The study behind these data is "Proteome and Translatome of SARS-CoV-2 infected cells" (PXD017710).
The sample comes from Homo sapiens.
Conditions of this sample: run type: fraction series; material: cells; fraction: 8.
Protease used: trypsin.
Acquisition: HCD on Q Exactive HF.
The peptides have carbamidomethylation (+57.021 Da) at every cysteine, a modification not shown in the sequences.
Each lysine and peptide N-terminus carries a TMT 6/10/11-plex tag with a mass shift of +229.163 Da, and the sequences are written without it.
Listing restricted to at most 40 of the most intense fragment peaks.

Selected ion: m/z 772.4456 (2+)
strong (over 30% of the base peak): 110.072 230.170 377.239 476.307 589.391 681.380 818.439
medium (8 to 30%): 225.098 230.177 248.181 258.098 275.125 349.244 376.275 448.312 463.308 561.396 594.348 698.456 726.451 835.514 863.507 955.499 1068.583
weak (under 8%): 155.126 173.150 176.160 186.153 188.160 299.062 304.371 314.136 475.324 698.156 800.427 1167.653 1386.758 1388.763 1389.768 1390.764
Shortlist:
#1 FVIHHSMSK (prob. 99%)
PTMs: only the fixed ones
Elemental formula: C65[13C]8H116N16[15N]2O16S
Calculated mass: 1542.8746 Da
Share of listed intensity explained: 87%
Bonds covered: 8 of 8
Source protein: ATP-dependent DNA helicase Q1 (RECQL, P46063)
Organism: Homo sapiens
Residues whose order the peaks leave open: none
Ion assignments: [(376.275, "y1"), (463.308, "y2"), (594.348, "y3"), (681.380, "y4"), (818.439, "y5"), (955.499, "y6"), (1068.583, "y7"), (1167.653, "y8"), (377.239, "b1"), (476.307, "b2"), (589.391, "b3"), (726.451, "b4"), (863.507, "b5"), (800.427, "y5-18"), (349.244, "a1"), (448.312, "a2"), (561.396, "a3"), (698.456, "a4"), (835.514, "a5"), (225.098, "internal HS"), (275.125, "internal HH"), (110.072, "Imm-H"), (230.170, "whole tag")]